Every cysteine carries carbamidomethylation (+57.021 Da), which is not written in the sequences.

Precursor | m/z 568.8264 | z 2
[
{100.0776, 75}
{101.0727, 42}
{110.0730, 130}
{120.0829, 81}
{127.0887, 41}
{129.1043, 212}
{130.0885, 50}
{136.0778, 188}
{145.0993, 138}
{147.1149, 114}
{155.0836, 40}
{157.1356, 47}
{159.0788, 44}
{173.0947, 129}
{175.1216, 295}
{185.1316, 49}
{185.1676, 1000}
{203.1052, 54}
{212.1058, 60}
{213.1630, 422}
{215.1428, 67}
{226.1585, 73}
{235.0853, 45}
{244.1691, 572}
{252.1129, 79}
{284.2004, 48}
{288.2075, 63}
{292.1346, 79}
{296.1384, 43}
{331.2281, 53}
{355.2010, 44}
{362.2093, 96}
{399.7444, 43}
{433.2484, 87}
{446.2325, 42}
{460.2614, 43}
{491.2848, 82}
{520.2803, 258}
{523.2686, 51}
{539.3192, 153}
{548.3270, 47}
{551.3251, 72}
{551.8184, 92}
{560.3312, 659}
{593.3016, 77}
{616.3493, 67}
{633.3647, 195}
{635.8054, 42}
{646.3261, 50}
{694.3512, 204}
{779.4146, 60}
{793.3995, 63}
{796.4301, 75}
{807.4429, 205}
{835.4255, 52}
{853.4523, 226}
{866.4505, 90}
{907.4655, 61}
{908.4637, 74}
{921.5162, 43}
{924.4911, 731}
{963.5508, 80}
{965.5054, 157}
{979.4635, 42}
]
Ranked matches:
  VIAGYLSANTK - 99%
Modified residues: none
Chemical formula: C51H85N13O16
Intensity explained: 46%
Backbone bonds with an ion: 8 of 10
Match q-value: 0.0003
Measured neutral mass: 1135.638 Da
Residues whose order the peaks leave open: V1-I2, N9-T10
Fragment annotation:
* 147.11 = y(1)
* 362.21 = y(3)
* 433.25 = y(4)
* 520.28 = y(5)
* 633.36 = y(6)
* 796.43 = y(7)
* 853.45 = y(8)
* 924.49 = y(9)
* 213.16 = b(2)
* 284.20 = b(3)
* 129.10 = y(1)-H2O
* 130.09 = y(1)-NH3
* 907.47 = y(9)-NH3
* 185.17 = a(2)
* 157.14 = int(IA-CO)
* 159.08 = int(SA)
* 185.13 = int(IA)
* 292.13 = int(AGY)
* 136.08 = immonium Y

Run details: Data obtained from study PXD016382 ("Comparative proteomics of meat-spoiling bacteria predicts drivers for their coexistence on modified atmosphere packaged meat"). The protease here was trypsin. Acquisition: HCD on Q Exactive HF-X.